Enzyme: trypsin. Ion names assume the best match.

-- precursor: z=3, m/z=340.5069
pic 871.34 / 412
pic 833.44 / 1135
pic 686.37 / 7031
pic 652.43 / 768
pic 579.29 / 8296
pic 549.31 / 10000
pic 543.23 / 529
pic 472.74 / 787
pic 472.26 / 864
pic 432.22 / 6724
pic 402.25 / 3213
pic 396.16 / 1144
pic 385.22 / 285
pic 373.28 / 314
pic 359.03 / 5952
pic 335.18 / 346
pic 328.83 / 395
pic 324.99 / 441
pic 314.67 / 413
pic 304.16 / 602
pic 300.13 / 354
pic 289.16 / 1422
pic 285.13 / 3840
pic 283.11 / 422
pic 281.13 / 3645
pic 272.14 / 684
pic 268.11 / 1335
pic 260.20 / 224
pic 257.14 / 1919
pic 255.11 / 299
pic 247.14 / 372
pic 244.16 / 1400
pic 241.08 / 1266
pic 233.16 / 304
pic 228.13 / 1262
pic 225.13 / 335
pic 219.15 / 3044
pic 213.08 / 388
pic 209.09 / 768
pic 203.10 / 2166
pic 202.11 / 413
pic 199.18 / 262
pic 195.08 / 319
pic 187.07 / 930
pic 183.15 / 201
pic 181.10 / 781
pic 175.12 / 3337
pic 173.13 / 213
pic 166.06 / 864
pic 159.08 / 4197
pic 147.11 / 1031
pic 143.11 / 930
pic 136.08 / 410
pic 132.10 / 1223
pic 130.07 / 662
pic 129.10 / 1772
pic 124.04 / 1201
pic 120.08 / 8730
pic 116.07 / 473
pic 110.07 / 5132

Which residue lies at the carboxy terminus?
Arginine (R).

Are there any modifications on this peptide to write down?
Modifications to report: none.

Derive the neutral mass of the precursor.
Taking the proton mass 1.00728 off the m/z and then multiplying by 3 gives 1018.499 Da.

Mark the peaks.
- y1 +R, 175.12
- y2 +N, 289.16
- y3 +L, 402.25
- y4 +F, 549.31
- y5 +H, 686.37
- y6 +F, 833.44
- b2 +GE, 187.07
- y2-17, 272.14
- y3-17, 385.22
- y5-17^2, 335.18
- y7-18^2, 472.74
- a2, 159.08
- internal-LN, 228.13
- internal-FH-28, 257.14
- internal-FH, 285.13
- imm H, 110.07
- imm F, 120.08

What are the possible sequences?
GEFHFLNR
Est. probability: 99%

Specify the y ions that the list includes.
y1, y2, y3, y4, y5 and y6.

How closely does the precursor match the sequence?
The error is +0.4 ppm, given a calculated m/z of 340.5068.